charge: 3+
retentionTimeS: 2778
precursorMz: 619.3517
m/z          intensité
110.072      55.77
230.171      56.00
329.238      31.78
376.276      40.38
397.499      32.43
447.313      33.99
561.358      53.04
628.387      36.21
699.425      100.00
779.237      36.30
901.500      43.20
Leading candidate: (+229.16)-VLGEAMAGISHNAK(+229.16)
Match confidence: 99%
Other possibilities: nothing close
Elemental formula: C75[13C]8H140N20[15N]2O23S
Calculated mass: 1855.0391 Da
Matched intensity: 87%
Backbone bonds with an ion: 7 of 13
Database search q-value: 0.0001
From protein: Talin-1 isoform X1 (tln1, A0A8M2B1K5)
Residues: 1420-1433
Taxon: Danio rerio
Stretches of unproven order: L2-E4, M6-A7, G8-H11
Ions assigned: 110.072 is imm(H), 230.171 is whole tag, 329.238 is b1, 376.276 is y1, 447.313 is y2, 561.358 is y3, 628.387 is b4, 699.425 is b5, 901.500 is b7

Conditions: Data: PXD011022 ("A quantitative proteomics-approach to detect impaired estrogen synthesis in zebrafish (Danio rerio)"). Source organism: Danio rerio. Sample conditions: material: testis; time: 21 days exposure. The proteins underwent trypsin digestion. Which instrument? Q Exactive.